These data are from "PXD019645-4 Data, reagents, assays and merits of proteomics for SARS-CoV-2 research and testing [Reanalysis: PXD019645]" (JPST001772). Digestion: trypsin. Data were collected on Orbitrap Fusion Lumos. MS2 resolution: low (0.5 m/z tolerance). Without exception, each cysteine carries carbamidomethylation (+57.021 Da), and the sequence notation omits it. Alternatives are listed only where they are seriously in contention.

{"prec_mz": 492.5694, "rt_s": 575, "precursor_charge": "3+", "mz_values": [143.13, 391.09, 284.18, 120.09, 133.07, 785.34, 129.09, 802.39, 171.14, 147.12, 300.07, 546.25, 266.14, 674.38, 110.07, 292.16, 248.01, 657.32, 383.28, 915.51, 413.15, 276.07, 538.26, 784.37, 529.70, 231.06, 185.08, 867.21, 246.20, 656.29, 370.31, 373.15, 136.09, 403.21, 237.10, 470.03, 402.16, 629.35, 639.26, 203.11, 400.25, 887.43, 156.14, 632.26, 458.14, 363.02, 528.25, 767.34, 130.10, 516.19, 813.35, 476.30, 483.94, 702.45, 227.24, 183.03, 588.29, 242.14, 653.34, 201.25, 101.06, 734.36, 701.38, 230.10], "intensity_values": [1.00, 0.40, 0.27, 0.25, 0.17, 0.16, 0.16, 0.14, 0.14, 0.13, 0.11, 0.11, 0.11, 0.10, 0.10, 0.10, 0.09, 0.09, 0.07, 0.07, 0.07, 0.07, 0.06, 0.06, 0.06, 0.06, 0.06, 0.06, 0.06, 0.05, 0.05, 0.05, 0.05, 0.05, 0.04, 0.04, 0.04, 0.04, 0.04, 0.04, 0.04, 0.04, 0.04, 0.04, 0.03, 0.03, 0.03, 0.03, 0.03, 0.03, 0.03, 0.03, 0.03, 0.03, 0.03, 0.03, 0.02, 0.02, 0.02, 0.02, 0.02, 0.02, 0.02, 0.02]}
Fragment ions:
147.12: y1
284.18: y2
383.28: y3
546.25: y4
674.38: y5
915.51: y7
653.34: y10^2
171.14: b2
129.09: y1-H2O
266.14: y2-H2O
657.32: y5-NH3
784.37: b7-H2O
143.13: a2
785.34: b7-NH3 or y6-NH3
802.39: y6 or b7
110.07: immonium H
136.09: immonium Y
Proposed peptide: GLDDCLQQYVHK
Probability: 99%
Modified residues: only the fixed ones; Formula: C63H98N18O21S; Calculated monoisotopic mass: 1474.6875 Da; Error: -0.7 ppm; Matched intensity: 51%; Backbone bonds with an ion: 7 of 11; Order taken from the database: G1-L2, D3-C5, L6-Q7